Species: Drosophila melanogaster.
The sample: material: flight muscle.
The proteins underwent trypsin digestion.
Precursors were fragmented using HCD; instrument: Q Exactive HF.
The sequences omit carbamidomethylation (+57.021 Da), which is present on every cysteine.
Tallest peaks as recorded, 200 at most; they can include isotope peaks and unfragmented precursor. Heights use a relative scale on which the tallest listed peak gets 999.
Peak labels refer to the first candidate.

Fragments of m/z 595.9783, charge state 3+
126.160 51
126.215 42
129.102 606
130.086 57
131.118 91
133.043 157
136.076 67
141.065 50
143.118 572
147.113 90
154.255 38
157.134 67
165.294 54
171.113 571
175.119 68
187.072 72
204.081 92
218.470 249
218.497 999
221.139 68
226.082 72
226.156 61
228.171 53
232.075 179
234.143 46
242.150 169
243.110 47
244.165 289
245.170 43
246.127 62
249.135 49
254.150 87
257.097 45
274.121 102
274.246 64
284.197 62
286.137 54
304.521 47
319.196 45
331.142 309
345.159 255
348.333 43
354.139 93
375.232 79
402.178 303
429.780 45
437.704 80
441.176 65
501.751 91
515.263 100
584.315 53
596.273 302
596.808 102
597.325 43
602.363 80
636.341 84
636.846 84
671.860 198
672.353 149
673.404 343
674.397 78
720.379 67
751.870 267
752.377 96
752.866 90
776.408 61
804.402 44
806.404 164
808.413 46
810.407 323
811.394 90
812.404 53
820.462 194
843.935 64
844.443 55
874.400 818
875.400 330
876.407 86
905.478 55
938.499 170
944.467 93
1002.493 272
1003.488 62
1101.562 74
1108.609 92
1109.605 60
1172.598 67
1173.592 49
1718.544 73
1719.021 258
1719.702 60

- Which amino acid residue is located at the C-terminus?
  The residue is lysine (K).

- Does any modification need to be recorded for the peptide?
  Reportable modification: yes; oxidation on M13.

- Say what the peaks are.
  y1 +K: 147.113
y2 +P: 244.165
y7: 874.400
y7^2: 437.704
y8 +K: 1002.493
y8^2: 501.751
y9 +V: 1101.562
y10 +A: 1172.598
y11^2 +V: 636.341
y12^2 +A: 671.860
y13^2 +C: 751.870
y14^2 +L: 808.413
y15^2 +A: 843.935
b2 +VA: 171.113
b3 +L: 284.197
b5 +CA: 515.263
y1-H2O: 129.102
y1-NH3: 130.086
y2-H2O: 226.156
y8-CH4SO: 938.499
a2: 143.118
internal AVA: 242.150
internal CAV: 331.142
internal ALC: 345.159
internal CAVA: 402.178
imm. C(cam): 133.043
y2 M+1: 245.170
y11^2 M+1: 636.846
y13^2 M+1: 752.377
y15^2 M+1: 844.443
y7 M+1: 875.400
y7 M+2: 876.407
y8 M+1: 1003.488
y10 M+1: 1173.592

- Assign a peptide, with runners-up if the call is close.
  VALCAVAVKPEEM(ox)QPK
Conf.: confident, 99%

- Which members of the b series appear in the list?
  b2, b3 and b5.

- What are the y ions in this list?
  y1, y2, y7, y8, y9, y10, y11, y12, y13, y14 and y15.

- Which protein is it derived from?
  Protein Obscurin (Obsc, A8DYP0), residues 2304 to 2319.